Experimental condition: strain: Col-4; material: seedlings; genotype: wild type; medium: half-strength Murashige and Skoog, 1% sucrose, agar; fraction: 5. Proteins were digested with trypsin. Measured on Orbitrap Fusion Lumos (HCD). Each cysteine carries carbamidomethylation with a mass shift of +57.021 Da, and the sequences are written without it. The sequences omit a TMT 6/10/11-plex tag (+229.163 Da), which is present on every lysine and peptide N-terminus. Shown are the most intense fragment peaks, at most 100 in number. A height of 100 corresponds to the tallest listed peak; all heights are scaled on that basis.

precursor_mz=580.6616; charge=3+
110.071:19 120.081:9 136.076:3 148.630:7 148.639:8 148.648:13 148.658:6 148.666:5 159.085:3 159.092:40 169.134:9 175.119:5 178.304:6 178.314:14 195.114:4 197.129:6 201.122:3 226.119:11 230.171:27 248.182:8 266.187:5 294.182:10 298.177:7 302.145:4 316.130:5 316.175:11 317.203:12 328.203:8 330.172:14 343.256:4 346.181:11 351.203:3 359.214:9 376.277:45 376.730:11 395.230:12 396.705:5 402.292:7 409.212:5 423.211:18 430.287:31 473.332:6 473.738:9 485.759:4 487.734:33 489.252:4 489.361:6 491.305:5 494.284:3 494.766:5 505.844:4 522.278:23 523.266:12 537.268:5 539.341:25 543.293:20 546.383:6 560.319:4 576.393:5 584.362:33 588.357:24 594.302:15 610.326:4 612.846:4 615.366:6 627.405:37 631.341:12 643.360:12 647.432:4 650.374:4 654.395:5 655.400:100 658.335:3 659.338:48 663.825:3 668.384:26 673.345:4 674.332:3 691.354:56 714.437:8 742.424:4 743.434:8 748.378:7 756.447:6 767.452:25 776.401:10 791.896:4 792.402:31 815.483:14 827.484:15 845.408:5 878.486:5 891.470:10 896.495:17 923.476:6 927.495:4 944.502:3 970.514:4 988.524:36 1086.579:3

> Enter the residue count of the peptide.
Number of residues: 16.

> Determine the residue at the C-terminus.
The residue is arginine (R).

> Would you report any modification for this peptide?
None.

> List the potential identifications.
SIPGAPPVTPAGSFGR 99%

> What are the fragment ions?
b5	655.400
y7	691.354
a5	627.405
y10	988.524
b4	584.362
b2	430.287
y8	792.402
whole tag	230.171
y11++	543.293
y6	594.302
y5	523.266
int(PPVT)	395.230
b1	317.203
int(PGA)	226.119
y7++	346.181
int(PPV)	294.182
y9	891.470
immonium F	120.081
a2	402.292
int(PVT)	298.177
y10++	494.766
y1	175.119
y8++	396.705
y10-H2O++	485.759
y7-H2O	673.345
y10-H2O	970.514
y7-NH3	674.332
Looks chimeric with: EYHWEVEYK, charge 3, m/z 580.97; its peaks: y1 376.277, b2 522.278, y2 539.341, b3 659.338, y3 668.384, y4 767.452, y5 896.495